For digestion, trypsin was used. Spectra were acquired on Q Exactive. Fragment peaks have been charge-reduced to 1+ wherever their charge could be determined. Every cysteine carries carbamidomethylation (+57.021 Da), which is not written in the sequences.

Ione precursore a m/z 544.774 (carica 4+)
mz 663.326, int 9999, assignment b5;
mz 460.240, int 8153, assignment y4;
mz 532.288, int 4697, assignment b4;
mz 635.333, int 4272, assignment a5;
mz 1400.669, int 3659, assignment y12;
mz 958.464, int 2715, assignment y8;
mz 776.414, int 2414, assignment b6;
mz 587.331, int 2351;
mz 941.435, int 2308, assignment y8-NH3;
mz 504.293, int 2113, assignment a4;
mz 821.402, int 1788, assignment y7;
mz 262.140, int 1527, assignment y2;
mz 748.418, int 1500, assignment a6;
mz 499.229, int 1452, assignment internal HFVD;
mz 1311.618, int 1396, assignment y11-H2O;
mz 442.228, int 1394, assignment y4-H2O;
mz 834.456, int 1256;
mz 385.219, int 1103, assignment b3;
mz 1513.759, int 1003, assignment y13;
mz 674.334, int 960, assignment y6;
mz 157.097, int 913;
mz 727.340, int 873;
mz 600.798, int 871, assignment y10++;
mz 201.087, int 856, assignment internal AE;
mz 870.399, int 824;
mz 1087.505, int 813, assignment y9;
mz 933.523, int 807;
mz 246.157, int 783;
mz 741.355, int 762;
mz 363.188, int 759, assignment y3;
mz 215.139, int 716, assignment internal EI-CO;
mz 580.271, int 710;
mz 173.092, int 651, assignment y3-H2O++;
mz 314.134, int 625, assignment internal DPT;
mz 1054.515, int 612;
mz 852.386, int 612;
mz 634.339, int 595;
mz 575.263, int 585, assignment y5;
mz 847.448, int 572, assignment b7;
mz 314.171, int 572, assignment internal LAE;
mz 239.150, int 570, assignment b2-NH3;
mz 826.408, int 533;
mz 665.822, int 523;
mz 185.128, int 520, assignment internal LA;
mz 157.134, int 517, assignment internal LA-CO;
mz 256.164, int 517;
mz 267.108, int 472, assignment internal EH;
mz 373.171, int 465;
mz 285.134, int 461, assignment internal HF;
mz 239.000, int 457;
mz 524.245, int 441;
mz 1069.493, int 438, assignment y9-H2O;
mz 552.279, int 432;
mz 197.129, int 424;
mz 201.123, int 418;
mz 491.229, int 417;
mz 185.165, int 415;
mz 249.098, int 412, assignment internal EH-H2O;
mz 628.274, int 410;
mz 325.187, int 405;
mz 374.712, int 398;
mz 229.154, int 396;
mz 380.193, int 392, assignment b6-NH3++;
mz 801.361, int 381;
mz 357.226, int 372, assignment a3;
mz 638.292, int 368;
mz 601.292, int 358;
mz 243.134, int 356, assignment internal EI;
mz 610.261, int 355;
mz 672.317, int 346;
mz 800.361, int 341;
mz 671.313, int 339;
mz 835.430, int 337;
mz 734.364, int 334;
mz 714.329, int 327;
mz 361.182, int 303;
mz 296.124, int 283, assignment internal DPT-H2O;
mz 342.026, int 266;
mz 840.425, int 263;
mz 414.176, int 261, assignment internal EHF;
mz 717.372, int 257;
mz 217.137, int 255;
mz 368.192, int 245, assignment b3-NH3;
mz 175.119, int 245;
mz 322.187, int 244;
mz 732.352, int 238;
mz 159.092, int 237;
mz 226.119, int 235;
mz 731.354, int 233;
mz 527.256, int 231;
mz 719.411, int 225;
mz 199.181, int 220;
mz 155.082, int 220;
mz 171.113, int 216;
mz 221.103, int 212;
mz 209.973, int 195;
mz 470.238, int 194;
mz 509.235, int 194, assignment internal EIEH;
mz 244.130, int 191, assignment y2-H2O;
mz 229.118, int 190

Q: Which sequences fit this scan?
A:
  VREFMLAEIEHFVDPTDK: almost certain, 99%

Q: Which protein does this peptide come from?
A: Glycine--tRNA ligase (NEMVEDRAFT_v1g162025, A7RRU7), residues 289 to 306.